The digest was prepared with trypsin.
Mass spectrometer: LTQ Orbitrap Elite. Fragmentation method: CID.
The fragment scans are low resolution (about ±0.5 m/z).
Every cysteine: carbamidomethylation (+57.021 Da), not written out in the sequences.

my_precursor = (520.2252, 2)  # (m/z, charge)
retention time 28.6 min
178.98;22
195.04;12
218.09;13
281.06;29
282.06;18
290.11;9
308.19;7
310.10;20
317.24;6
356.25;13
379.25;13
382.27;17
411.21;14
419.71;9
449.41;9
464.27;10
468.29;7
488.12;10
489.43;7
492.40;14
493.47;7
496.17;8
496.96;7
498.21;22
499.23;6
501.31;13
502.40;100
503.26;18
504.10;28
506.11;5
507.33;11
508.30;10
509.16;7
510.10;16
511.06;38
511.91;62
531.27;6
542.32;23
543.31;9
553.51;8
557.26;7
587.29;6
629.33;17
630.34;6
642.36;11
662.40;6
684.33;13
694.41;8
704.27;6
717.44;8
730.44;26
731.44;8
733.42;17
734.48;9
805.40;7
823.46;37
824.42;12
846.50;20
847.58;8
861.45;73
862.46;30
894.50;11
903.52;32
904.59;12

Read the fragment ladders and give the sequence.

The precursor's neutral mass is 1038.436 Da, given m/z 520.2252 and charge 2+.

y-ion series, C-terminus onward, starting at 19.018 (water plus a proton):
y1 178.98: +159.96 = C(+57.02)
y2 310.10: +131.12 = M
y3 411.21: +101.11 = T
y4 498.21: +87.00 = S
y5 684.33: +186.12 = W
Gap between the last y ion and the whole peptide (MH+): 355.11 = an open gap

b ions in order from the N-terminus, measured from a proton (1.007):
b(n) 356.25: +355.24 = an open gap
b(n) 542.32: +186.07 = W
b(n) 629.33: +87.01 = S
b(n) 730.44: +101.11 = T
b(n) 861.45: +131.01 = M
Beyond the last b ion, up to the whole peptide (MH+, less water): 159.98 = C(+57.02)

Together the steps give {355.24}WSTMC, with each open stretch written as its mass.

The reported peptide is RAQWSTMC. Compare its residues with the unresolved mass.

Gap 355.24 -> RAQ (355.197)
Whole peptide: calculated 1038.438 Da, measured 1038.436.

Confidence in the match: 98%
Peak annotations: y1 178.98; y2 310.10; b3 356.25; y3 411.21; y4 498.21; y4 M+1 499.23; p-H2O²⁺ 511.06; b4 542.32; b4 M+1 543.31; b5 629.33; b5 M+1 630.34; y5 684.33; b6 730.44; b6 M+1 731.44; b7 861.45; b7 M+1 862.46